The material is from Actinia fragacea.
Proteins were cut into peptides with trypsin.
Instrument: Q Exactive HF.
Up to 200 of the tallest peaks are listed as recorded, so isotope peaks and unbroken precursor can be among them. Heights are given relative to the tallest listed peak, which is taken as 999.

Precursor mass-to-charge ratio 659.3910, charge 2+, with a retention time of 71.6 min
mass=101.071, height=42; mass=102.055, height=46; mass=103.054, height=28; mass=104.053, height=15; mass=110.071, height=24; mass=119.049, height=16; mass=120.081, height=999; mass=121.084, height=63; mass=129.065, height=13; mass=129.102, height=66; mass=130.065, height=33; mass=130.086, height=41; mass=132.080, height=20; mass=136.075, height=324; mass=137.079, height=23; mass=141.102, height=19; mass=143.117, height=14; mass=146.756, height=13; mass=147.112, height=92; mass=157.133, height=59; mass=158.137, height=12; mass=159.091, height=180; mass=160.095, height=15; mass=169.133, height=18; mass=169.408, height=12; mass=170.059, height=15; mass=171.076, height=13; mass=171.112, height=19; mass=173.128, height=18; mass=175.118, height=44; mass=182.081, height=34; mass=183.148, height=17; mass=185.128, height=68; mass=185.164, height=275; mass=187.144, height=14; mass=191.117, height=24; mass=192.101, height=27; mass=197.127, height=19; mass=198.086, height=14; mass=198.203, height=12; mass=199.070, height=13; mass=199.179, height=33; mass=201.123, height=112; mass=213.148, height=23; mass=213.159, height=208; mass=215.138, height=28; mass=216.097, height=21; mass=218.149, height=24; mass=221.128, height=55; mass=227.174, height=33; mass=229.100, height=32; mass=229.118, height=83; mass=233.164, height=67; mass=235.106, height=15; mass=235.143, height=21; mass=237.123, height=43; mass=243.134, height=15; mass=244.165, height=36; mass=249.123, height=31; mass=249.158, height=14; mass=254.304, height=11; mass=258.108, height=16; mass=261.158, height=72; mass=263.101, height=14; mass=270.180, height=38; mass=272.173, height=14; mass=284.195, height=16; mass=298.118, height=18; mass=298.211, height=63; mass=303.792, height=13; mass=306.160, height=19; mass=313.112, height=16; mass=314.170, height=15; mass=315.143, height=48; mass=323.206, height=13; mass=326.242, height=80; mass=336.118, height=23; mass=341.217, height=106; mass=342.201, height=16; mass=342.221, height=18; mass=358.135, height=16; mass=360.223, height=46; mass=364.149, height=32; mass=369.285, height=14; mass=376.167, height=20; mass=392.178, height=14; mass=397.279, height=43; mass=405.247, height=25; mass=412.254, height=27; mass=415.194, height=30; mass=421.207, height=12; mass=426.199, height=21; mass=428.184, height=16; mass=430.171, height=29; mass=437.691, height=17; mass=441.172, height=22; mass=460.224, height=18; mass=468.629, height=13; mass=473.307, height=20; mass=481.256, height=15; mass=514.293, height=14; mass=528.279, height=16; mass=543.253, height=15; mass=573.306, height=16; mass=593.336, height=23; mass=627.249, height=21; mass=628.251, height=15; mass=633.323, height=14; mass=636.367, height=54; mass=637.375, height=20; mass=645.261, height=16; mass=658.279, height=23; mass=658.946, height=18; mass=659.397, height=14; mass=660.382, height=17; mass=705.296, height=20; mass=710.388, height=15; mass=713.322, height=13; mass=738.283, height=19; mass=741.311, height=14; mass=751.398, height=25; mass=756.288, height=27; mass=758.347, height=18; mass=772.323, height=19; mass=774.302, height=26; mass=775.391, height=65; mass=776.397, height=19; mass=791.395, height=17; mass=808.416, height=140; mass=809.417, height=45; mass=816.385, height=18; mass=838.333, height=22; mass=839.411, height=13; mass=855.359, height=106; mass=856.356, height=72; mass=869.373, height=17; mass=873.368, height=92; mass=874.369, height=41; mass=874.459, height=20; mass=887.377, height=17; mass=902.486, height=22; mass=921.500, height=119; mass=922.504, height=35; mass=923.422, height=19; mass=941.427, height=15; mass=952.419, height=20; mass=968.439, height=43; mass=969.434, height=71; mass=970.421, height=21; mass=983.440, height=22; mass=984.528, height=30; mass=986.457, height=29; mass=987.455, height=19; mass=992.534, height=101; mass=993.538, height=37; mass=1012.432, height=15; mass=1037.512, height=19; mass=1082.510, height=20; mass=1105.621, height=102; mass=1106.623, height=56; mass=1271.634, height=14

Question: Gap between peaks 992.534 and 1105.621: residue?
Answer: The separation is 113.087, consistent with leucine or isoleucine (L/I) at residue mass 113.084.

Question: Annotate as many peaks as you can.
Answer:
147.112: y1
360.223: y3
473.307: y4
636.367: y5
751.398: y6
808.416: y7
921.500: y8
992.534: y9
1105.621: y10
213.159: b2
326.242: b3
397.279: b4
129.102: y1-H2O
130.086: y1-NH3
791.395: y7-NH3
185.164: a2
369.285: a4
298.211: internal-ILA
336.118: internal-GDY
392.178: internal-DYL
136.075: Y immonium
137.079: Y immonium iso1
637.375: y5 iso1
809.417: y7 iso1
922.504: y8 iso1
993.538: y9 iso1
1106.623: y10 iso1

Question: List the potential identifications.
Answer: VILALGDYLNVK
Conf.: 0.99
Alternatives: nothing close